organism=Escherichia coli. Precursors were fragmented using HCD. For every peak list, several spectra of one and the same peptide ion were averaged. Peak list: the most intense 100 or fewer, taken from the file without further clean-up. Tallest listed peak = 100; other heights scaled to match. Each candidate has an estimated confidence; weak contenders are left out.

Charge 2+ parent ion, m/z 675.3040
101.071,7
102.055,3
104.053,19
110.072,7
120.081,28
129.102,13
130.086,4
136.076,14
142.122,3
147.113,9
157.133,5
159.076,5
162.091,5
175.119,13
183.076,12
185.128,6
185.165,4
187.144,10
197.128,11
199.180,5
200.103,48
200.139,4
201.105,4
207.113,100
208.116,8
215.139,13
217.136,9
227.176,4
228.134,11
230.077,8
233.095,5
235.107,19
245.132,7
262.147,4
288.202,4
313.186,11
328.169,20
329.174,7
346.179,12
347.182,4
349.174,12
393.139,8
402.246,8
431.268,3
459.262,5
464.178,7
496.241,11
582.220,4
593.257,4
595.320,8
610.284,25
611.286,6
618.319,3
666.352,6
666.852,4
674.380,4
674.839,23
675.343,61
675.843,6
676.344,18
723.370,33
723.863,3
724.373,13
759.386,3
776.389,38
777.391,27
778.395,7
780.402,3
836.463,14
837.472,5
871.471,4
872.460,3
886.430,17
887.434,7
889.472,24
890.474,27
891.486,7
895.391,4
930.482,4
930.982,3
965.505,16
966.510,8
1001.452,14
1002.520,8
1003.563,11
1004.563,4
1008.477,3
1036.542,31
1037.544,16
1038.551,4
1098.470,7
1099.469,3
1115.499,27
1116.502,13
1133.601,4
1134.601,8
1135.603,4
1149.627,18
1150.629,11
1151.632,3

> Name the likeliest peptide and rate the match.
SFNDYINFSDK (0.99)

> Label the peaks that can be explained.
y1 +K: 147.113
y3 +SD: 349.174
y4 +F: 496.241
y5 +N: 610.284
y6 +I: 723.370
y7 +Y: 886.430
y9 +ND: 1115.499
b2 +SF: 235.107
b4 +ND: 464.178
b8: 1001.452
y1-H2O: 129.102
y1-NH3: 130.086
y5-NH3: 593.257
y9-NH3: 1098.470
a2: 207.113
internal NDY: 393.139
immonium F: 120.081
immonium Y: 136.076
a2+i: 208.116
y5+i: 611.286
y6+i: 724.373
y7+i: 887.434
y9-NH3+i: 1099.469
y9+i: 1116.502

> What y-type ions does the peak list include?
y1, y3, y4, y5, y6, y7 and y9.

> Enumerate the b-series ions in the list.
b2, b4 and b8.